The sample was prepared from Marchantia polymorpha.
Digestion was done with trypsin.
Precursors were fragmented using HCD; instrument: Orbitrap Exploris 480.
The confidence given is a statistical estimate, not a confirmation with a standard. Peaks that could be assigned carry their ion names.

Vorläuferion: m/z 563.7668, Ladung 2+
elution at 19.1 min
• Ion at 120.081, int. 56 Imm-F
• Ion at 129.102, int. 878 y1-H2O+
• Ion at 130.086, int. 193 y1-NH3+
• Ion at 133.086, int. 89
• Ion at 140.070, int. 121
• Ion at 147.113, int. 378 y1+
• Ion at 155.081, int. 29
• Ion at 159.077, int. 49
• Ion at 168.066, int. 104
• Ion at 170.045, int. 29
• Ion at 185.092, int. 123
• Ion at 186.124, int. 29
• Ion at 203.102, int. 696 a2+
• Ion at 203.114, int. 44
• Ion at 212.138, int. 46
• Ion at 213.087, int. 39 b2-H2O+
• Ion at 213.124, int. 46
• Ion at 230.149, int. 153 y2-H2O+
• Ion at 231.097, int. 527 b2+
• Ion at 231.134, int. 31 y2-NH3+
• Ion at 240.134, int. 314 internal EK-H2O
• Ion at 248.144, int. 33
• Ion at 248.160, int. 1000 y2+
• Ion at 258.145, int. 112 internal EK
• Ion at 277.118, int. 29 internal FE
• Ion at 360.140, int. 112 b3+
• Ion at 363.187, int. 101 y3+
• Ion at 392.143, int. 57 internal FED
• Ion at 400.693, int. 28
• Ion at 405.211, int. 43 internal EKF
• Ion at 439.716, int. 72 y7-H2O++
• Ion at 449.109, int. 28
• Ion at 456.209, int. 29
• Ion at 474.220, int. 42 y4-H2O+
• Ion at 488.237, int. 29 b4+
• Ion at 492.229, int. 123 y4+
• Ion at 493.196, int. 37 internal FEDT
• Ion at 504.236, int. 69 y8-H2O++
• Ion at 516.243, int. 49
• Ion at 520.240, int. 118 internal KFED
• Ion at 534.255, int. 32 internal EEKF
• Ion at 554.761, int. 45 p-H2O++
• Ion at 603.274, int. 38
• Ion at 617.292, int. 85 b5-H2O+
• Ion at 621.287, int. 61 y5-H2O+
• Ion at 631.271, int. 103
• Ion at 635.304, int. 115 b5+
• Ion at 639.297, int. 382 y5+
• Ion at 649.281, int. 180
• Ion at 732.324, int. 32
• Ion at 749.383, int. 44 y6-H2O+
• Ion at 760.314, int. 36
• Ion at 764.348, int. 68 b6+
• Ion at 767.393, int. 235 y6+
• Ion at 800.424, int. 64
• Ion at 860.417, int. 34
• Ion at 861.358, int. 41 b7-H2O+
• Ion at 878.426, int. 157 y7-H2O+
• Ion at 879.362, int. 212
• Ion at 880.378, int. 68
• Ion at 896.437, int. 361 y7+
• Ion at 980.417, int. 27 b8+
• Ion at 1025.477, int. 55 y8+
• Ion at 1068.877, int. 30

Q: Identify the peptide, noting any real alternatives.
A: TEEKFEDTK - 99%

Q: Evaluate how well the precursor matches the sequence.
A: The m/z calculates to 563.7668, so the error is +0.1 ppm.